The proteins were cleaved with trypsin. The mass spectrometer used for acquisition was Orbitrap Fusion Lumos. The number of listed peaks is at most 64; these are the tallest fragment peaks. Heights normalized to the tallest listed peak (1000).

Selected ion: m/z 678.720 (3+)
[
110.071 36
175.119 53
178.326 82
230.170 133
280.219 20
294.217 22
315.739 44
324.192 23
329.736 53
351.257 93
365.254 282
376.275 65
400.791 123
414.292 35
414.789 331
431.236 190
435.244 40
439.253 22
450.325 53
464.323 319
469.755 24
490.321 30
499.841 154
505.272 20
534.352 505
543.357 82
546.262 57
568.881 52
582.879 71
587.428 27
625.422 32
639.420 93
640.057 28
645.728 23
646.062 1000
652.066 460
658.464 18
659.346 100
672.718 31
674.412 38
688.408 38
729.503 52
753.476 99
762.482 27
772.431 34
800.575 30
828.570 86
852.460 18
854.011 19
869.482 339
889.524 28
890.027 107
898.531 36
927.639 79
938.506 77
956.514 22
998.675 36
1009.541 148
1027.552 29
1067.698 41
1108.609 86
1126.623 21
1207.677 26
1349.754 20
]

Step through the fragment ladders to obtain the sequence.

The precursor has m/z 678.720 and charge 3+, which gives a neutral mass of 2033.138 Da.

y ions read from the C-terminal end; the starting point is water plus a proton (19.018):
y1 175.119: +156.101 = R
y3 431.236: +256.117 = possibly Q + Q
y4 546.262: +115.026 = D
y5 659.346: +113.084 = L/I
y6 772.431: +113.085 = L/I
y7 869.482: +97.051 = P
Last y -> MH+ (whole peptide): 1164.66 = a gap, not read here

b-ion ladder, read starting at the N-terminus, from a single proton (1.007):
b1 587.428: +586.421 = K(+229.16) with the terminal +229.16
b2 658.464: +71.036 = A
b3 729.503: +71.039 = A
b4 828.570: +99.067 = V
b5 927.639: +99.069 = V
b6 998.675: +71.036 = A

b 998.675 plus y 869.482 differs from the neutral mass plus two protons by 167.00 = S(+79.97)

Putting the steps together: [+229.1629]-K[+229.1629]AAVVAS[+79.9663]PLLD<256.117>R. This is not a full sequence. I and L are not distinguished.

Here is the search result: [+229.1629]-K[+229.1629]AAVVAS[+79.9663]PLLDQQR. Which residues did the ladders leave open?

Gap 256.117 -> QQ (256.117)
Its calculated mass is 2033.144 Da, and the precursor gives 2033.138.

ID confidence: 99%
Interpreted peaks: 175.119 (y1), 431.236 (y3), 546.262 (y4), 659.346 (y5), 772.431 (y6), 869.482 (y7), 435.244 (y7++), 587.428 (b1), 294.217 (b1++), 658.464 (b2), 329.736 (b2++), 729.503 (b3), 365.254 (b3++), 828.570 (b4), 414.789 (b4++), 927.639 (b5), 464.323 (b5++), 998.675 (b6), 499.841 (b6++), 688.408 (b9++), 852.460 (y7-NH3), 938.506 (y8-H3PO4), 469.755 (y8-H3PO4++), 1009.541 (y9-H3PO4), 505.272 (y9-H3PO4++), 1108.609 (y10-H3PO4), 1207.677 (y11-H3PO4), 1349.754 (y13-H3PO4), 1067.698 (b7-H3PO4), 534.352 (b7-H3PO4++), 582.879 (b8-H3PO4++), 639.420 (b9-H3PO4++), 753.476 (b11-H3PO4++), 800.575 (a4), 646.062 (precursor-H3PO4+++), 672.718 (precursor-H2O+++), 439.253 (internal-PLLD), 230.170 (whole tag)